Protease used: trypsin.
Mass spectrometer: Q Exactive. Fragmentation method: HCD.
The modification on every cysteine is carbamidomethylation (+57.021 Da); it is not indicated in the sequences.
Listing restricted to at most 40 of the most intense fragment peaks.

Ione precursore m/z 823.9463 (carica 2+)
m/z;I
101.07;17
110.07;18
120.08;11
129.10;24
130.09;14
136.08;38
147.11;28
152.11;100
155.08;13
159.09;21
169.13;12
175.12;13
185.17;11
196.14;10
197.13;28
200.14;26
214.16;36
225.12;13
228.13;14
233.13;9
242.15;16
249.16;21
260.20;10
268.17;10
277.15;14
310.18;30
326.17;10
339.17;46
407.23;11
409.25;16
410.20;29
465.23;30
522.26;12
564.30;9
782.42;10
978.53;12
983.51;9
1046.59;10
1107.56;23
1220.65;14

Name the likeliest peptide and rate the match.
QLNALEK(+68.03)EMIVYK, probability 99%

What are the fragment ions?
a1: 101.07
y1-H2O: 129.10
y1-NH3: 130.09
immonium Y: 136.08
y1: 147.11
int(LN-CO): 200.14
a2: 214.16
b2-NH3: 225.12
int(LN): 228.13
b2: 242.15
y2: 310.18
int(EK(+68.03)): 326.17
b3-NH3: 339.17
y3: 409.25
b4-NH3: 410.20
y6: 782.42
y7: 978.53
y8: 1107.56
y9: 1220.65

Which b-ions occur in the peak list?
b2.

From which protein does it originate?
Thiol:disulfide interchange protein DsbC (dsbC, P0AEG7), residues 90 to 102.

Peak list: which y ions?
y1, y2, y3, y6, y7, y8 and y9.

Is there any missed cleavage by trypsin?
It has none.